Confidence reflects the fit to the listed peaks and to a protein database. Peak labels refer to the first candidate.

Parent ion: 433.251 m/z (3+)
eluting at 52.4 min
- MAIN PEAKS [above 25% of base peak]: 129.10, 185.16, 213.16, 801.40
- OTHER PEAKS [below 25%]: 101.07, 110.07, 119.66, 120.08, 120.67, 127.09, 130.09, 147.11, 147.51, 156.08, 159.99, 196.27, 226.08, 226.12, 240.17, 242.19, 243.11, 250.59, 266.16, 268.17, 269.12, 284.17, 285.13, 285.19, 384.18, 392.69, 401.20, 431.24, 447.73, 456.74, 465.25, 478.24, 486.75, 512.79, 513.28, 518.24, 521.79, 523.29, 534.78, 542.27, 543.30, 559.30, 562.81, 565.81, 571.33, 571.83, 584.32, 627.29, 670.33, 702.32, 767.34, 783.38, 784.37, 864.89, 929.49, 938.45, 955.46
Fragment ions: 147.11 y1 +K, 284.17 y2 +H, 431.24 y3 +F, 559.30 y4 +Q, 801.40 y6 +NQ, 401.20 y6++, 929.49 y7 +K, 465.25 y7++, 521.79 y8++ +I, 571.33 y9++ +V, 130.09 y1-NH3, 266.16 y2-H2O, 542.27 y4-NH3, 670.33 y5-NH3, 784.37 y6-NH3, 392.69 y6-NH3++, 456.74 y7-NH3++, 513.28 y8-NH3++, 562.81 y9-NH3++, 240.17 b4-H2O++, 129.10 a1, 185.16 VI-CO internal, 213.16 VI internal, 242.19 IK internal, 243.11 NQ internal, 285.13 FH internal, 518.24 NQQF internal, 101.07 immonium Q, 110.07 immonium H, 120.08 immonium F, 571.83 y9++ isotope
Ranking:
1. (+43.01)-LVIKNQQFHK: 99%
Modified residues: carbamylation on the N-terminus
Chemical formula: C59H96N18O15
Matched intensity: 77%
Backbone bonds with an ion: 8 of 9
Taxon: Homo sapiens
Order not fixed by the main ion series: N5-Q6

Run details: The analysed material came from Homo sapiens. Proteins were subjected to digestion with trypsin. Ions fragmented via HCD.